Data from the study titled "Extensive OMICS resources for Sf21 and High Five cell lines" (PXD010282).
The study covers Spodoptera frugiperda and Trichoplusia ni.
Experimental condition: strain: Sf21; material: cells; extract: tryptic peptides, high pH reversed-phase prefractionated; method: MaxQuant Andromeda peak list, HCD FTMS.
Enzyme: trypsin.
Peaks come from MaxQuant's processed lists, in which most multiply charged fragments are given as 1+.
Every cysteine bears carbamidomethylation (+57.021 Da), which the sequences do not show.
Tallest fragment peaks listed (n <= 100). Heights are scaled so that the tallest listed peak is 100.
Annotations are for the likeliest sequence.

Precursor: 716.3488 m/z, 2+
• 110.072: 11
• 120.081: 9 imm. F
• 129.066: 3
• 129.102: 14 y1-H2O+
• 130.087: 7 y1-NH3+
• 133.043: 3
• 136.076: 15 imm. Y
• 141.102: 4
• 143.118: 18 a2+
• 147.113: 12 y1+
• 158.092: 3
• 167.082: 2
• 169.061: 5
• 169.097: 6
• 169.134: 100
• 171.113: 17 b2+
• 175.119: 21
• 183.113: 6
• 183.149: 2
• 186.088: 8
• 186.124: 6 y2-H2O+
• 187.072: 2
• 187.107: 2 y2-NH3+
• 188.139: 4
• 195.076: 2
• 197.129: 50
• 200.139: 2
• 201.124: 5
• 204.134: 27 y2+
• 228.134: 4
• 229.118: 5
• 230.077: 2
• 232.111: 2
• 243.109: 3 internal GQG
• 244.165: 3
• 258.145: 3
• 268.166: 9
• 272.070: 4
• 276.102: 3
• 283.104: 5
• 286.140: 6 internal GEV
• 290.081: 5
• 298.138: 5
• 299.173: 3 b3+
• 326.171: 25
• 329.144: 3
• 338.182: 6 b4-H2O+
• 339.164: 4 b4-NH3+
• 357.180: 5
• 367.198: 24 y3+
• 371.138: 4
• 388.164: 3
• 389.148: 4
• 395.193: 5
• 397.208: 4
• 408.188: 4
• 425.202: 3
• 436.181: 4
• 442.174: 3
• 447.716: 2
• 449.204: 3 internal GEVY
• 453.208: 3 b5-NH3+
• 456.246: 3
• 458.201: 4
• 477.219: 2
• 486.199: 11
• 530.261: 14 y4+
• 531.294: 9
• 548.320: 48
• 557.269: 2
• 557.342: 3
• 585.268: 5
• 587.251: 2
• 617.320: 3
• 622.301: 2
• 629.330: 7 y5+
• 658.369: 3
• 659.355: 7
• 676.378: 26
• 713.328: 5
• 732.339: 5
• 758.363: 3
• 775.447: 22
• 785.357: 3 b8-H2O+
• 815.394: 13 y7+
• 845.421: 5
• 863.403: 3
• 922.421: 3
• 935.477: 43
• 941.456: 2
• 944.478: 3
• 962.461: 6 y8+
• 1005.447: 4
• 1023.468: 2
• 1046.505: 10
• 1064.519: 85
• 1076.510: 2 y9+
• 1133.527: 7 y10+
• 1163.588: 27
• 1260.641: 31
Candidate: LGQGNFGEVYYGK [secure]
Monoisotopic mass: 1430.6830 Da | Share of listed intensity explained: 24% | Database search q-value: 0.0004 | Observed mass: 1430.683 Da | Order not fixed by the main ion series: L1-G2, G7-E8